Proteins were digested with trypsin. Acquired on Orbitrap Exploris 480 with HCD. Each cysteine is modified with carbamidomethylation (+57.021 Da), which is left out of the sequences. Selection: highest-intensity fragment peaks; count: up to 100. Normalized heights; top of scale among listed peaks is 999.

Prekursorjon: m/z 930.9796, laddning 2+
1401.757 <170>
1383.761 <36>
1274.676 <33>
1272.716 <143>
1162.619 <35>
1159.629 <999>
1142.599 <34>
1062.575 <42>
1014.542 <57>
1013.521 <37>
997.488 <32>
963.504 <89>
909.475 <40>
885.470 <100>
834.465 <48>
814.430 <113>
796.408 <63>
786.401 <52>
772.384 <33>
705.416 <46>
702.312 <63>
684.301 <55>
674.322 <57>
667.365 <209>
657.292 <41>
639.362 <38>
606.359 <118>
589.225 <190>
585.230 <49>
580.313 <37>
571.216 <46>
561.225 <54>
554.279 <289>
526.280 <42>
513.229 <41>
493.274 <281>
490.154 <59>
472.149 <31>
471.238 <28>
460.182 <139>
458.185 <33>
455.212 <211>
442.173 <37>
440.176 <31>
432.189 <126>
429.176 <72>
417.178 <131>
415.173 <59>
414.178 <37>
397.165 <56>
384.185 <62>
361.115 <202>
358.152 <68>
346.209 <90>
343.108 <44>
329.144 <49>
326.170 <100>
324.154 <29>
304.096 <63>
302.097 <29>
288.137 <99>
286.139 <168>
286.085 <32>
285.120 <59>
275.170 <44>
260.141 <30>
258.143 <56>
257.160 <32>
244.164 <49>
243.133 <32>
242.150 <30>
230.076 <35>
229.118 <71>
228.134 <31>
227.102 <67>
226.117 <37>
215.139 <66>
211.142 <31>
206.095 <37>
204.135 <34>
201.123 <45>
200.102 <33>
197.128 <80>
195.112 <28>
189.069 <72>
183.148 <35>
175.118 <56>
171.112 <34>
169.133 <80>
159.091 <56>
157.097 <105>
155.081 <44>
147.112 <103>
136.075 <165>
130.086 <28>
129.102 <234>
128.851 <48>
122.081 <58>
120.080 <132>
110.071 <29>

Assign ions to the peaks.
147.112 y1 +K | 275.170 y2 +Q | 346.209 y3 +A | 493.274 y4 +F | 606.359 y5 +I | 705.416 y6 +V | 834.465 y7 +E | 963.504 y8 +E | 1062.575 y9 +V | 1159.629 y10 +P | 580.313 y10++ | 1272.716 y11 +I | 1401.757 y12 +E | 304.096 b3 +GDM | 361.115 b4 +G | 460.182 b5 +V | 589.225 b6 +E | 702.312 b7 +I | 129.102 y1-H2O | 130.086 y1-NH3 | 257.160 y2-H2O | 258.143 y2-NH3 | 1142.599 y10-NH3 | 1383.761 y12-H2O | 286.085 b3-H2O | 343.108 b4-H2O | 442.173 b5-H2O | 571.216 b6-H2O | 684.301 b7-H2O | 432.189 a5 | 157.097 int. GV | 169.133 int. PV-CO | 183.148 int. IP-CO | 189.069 int. MG | 197.128 int. PV | 200.102 int. AQ | 201.123 int. VE-CO | 211.142 int. IP | 215.139 int. EI-CO | 229.118 int. VE | 243.133 int. EI | 286.139 int. GVE | 288.137 int. MGV | 326.170 int. PVE | 417.178 int. MGVE | 455.212 int. PVEE | 554.279 int. PVEEV | 667.365 int. PVEEVI | 120.080 Imm-F

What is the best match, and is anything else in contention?
GDMGVEIPVEEVIFAQK
P(correct): 99%

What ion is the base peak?
Peak m/z 1159.629 -> y10: the last 10 residues (PVEEVIFAQK), charge 1+.

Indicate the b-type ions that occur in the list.
b3, b4, b5, b6 and b7.

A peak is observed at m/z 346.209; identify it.
m/z 346.209 is assigned as y3, that is, the last 3 residues (AQK), charge 1+.